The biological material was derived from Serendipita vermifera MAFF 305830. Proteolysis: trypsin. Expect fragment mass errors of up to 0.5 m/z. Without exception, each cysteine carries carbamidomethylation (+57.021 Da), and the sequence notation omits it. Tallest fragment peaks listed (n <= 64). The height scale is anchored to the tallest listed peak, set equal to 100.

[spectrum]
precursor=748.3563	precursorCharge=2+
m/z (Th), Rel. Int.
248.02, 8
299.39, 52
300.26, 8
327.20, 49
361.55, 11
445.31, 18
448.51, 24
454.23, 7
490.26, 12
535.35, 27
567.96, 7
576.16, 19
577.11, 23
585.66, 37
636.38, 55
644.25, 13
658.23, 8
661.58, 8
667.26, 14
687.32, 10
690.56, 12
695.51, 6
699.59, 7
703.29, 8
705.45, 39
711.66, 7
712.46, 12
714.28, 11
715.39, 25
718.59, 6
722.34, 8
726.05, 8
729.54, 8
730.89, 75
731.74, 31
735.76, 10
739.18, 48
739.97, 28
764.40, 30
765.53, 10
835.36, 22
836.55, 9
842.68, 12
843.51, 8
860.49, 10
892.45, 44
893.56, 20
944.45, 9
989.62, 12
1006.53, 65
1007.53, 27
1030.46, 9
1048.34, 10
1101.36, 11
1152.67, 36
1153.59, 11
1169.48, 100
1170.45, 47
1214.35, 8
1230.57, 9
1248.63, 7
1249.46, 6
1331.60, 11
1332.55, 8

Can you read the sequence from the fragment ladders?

The neutral mass of the precursor (m/z 748.3563, 2+) is 1494.698 Da.

y series, read from the C-terminus, starting from water plus a proton (19.018):
y? 535.35: +516.33 = a gap of unknown composition
y? 636.38: +101.03 = T
y? 764.40: +128.02 = K/Q
y? 835.36: +70.96 = A
y? 892.45: +57.09 = G
y? 1006.53: +114.08 = N
y? 1169.48: +162.95 = Y
Beyond the last y ion, up to the whole peptide (MH+): 326.23 = possibly Y + Y

b ladder, starting at 1.007 for a proton, read from the N-terminus:
b2 327.20: +326.19 = possibly Y + Y
b3 490.26: +163.06 = Y
b? 860.49: +370.23 = a gap of unknown composition
b? 1048.34: +187.85 = a gap, perhaps G + M, or S + T
b? 1248.63: +200.29 = a gap, perhaps A + E, or L/I + S, or T + V
Step from the last b ion to MH+ less water: 229.06 = a gap, perhaps D + N, or K/Q + T

Between the cleavages of b 1048.34 and y 535.35, by the precursor mass: 86.98 = S

What the steps support is <gap 326.19>YNGA(K/Q)TS<gap 200.29><gap 229.06>; they leave the rest open.

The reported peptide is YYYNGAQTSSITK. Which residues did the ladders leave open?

- YY: calculated 326.127, observed 326.19
- SI: calculated 200.116, observed 200.29
- TK: calculated 229.143, observed 229.06
Its calculated mass is 1494.699 Da, and the precursor gives 1494.698.

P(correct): 99%
Interpreted peaks: 327.20 b2, 490.26 b3, 535.35 y5, 576.16 a4, 585.66 y11++, 636.38 y6, 644.25 b5-NH3, 714.28 b6-H2O, 739.18 p-H2O++, 764.40 y7, 765.53 y7 13C, 835.36 y8, 836.55 y8 13C, 860.49 b7, 892.45 y9, 893.56 y9 13C, 944.45 b8-NH3, 1006.53 y10, 1007.53 y10 13C, 1030.46 b9-H2O, 1048.34 b9, 1169.48 y11, 1170.45 y11 13C, 1230.57 b11-H2O, 1248.63 b11, 1249.46 b11 13C, 1331.60 b12-H2O